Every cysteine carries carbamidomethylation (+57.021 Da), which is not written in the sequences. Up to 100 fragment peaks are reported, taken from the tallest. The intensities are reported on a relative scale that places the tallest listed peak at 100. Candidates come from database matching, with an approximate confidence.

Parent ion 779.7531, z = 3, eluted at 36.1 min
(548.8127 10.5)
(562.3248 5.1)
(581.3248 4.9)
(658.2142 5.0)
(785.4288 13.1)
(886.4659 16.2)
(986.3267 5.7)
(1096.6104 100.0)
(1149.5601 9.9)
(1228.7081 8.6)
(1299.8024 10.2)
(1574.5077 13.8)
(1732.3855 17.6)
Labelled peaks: 548.81 (y11^2) | 785.43 (y8) | 886.47 (b9) | 1096.61 (y11)
Leading candidate: GVAETTIVDNQIPLTGPNSVVGR, probability 60%

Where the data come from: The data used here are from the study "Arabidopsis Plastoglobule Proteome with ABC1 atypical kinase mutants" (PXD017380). The sample analysed here came from Arabidopsis thaliana. Recorded for this sample: strain: Col-0; time: 2.5 weeks growth; medium: soil, 16 hour photoperiod. Digestion enzyme: trypsin. Analysis was carried out on Q Exactive.